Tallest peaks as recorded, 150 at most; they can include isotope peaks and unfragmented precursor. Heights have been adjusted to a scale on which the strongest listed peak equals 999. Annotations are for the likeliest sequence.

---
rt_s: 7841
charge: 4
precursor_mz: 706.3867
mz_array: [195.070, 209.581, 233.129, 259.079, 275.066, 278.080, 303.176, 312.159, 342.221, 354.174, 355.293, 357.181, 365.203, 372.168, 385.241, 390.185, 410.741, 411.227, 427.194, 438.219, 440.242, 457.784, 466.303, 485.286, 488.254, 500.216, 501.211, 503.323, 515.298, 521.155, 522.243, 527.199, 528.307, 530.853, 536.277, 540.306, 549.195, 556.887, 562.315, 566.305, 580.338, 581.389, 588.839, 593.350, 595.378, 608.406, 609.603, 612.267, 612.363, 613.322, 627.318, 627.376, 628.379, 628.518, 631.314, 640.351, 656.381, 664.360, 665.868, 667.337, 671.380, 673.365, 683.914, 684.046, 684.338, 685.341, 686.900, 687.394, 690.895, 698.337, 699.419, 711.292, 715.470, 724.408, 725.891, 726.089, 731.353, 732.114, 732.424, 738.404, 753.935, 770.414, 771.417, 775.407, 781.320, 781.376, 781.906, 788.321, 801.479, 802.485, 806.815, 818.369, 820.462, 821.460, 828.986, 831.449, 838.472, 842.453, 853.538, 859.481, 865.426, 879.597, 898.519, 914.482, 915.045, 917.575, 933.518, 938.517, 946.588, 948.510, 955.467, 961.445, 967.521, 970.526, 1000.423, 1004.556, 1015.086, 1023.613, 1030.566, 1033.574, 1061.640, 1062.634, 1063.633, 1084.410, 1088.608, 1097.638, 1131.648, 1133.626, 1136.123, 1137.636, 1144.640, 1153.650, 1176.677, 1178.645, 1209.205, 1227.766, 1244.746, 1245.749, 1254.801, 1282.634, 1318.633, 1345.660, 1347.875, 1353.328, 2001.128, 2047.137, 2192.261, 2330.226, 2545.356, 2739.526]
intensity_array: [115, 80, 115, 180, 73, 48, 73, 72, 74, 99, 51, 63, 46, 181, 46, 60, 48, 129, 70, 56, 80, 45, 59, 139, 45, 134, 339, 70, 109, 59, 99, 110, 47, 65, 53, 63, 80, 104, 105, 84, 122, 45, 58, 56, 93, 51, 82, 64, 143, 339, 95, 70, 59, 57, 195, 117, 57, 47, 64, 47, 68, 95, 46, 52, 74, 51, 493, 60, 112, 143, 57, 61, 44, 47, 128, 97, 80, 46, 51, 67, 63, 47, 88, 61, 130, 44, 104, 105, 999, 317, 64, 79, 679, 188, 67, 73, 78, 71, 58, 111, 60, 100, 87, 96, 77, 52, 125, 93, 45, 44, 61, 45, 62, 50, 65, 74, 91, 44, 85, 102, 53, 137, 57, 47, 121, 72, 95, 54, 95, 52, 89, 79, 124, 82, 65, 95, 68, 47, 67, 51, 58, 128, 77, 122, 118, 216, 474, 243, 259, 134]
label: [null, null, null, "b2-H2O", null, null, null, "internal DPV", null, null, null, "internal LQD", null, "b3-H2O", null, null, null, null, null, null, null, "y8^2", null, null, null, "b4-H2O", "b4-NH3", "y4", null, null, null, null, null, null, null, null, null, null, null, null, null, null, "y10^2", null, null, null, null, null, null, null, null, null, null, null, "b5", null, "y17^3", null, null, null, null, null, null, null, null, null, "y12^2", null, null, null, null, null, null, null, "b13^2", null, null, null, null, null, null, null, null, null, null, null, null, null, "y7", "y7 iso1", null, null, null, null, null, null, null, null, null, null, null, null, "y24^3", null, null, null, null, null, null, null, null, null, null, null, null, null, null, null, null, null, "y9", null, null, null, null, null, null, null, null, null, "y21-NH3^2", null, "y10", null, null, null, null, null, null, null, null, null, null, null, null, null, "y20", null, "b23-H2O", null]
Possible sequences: {"EM[+15.9949]IQLPGARPILDPVDFLGLQDKIK": "very likely"}
Modified residues: oxidation on M2 | Precursor error: -8.3 ppm | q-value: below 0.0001 | Taxon: Homo sapiens | Neutral mass: 2821.518 Da | Stretches of unproven order: M2-L5, P6-A8, R9-D13, P14-V15, G19-Q21, D22-K25

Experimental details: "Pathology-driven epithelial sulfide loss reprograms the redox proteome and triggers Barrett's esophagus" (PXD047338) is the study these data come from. The origin of the sample is Homo sapiens. Sample conditions: material: esophageal biopsy. Protease: trypsin. Which instrument? timsTOF Pro 2.